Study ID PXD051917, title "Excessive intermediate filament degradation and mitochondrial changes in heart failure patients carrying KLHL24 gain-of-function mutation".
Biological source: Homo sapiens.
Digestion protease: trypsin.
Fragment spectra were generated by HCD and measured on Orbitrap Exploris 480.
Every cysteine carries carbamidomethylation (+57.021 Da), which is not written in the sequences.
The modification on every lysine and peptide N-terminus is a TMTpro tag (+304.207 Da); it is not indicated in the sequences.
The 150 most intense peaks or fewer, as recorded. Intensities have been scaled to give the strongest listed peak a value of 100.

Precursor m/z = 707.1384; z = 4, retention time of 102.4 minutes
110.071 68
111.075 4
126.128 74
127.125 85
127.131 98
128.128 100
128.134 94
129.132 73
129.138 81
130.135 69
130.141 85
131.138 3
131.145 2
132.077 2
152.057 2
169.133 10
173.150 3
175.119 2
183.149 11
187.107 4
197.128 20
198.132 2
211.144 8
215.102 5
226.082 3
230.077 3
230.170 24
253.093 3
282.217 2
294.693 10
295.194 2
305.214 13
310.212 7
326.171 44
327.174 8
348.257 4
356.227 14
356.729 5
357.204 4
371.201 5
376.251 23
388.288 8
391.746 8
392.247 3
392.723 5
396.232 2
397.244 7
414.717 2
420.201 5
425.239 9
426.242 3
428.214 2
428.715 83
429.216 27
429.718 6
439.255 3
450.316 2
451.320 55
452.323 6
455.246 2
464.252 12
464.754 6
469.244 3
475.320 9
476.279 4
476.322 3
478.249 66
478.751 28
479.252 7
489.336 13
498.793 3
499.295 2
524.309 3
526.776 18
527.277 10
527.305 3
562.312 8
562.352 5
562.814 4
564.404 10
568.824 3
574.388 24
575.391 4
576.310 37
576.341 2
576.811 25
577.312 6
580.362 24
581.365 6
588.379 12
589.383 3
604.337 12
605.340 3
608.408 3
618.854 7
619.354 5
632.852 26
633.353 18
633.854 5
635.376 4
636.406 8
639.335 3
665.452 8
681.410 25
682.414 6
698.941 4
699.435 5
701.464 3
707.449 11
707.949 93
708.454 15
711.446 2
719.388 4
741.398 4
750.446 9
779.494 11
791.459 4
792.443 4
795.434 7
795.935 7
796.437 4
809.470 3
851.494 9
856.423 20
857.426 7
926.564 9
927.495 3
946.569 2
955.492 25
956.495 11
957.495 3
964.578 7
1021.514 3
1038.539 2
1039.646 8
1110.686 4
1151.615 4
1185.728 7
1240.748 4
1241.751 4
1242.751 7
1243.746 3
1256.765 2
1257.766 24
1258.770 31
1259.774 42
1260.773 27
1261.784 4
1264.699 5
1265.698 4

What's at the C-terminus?
Lysine, K.

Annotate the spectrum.
451.32,y1
580.36,y2
681.41,y3
809.47,y4
1038.54,y6
476.28,b2
604.34,b3
741.40,b4
371.20,b4 2+
856.42,b5
428.72,b5 2+
955.49,b6
478.25,b6 2+
526.78,b7 2+
1151.62,b8
576.31,b8 2+
1264.70,b9
632.85,b9 2+
795.43,b12 2+
562.35,y2-H2O
791.46,y4-H2O
792.44,y4-NH3
396.23,y4-H2O 2+
1021.51,y6-NH3
420.20,b5-NH3 2+
469.24,b6-H2O 2+
576.34,a3
927.50,a6
169.13,VP-CO internal
183.15,IP-CO internal
187.11,DV-CO internal
197.13,VP internal
211.14,IP internal
215.10,DV internal
230.08,DN internal
253.09,HD internal
310.21,PVI internal
326.17,PLD internal
425.24,PLDV internal
428.21,VVDN internal
439.26,IPLD internal
524.31,PLDVV internal
635.38,PVIPLD internal
639.34,PLDVVD internal
110.07,H immonium
305.21,cleaved tag
126.13,reporter ion
127.13,reporter ion
127.13,reporter ion
128.13,reporter ion
128.13,reporter ion
129.13,reporter ion
129.14,reporter ion
130.14,reporter ion
130.14,reporter ion
131.14,reporter ion
131.15,reporter ion
111.08,H immonium 13C
198.13,VP internal 13C
327.17,PLD internal 13C
426.24,PLDV internal 13C
429.22,b5 2+ 13C
429.72,b5 2+ 13C2
452.32,y1 13C
478.75,b6 2+ 13C
479.25,b6 2+ 13C2
527.28,b7 2+ 13C
576.81,b8 2+ 13C
577.31,b8 2+ 13C2
581.37,y2 13C
605.34,b3 13C
633.35,b9 2+ 13C
633.85,b9 2+ 13C2
682.41,y3 13C
795.94,b12 2+ 13C
796.44,b12 2+ 13C2
857.43,b5 13C
956.50,b6 13C
957.50,b6 13C2
1265.70,b9 13C

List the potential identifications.
GNQHDVPVIPLDVVDNQTEK
Probability: 99%
Further peaks fit a co-eluting peptide: ALFNTLK/2 at m/z 707.95, with b2 489.34, y2 564.40, b3 636.41, y3 665.45, b4 750.45, y4 779.49, b5 851.49, y5 926.56, b6 964.58, y6 1039.65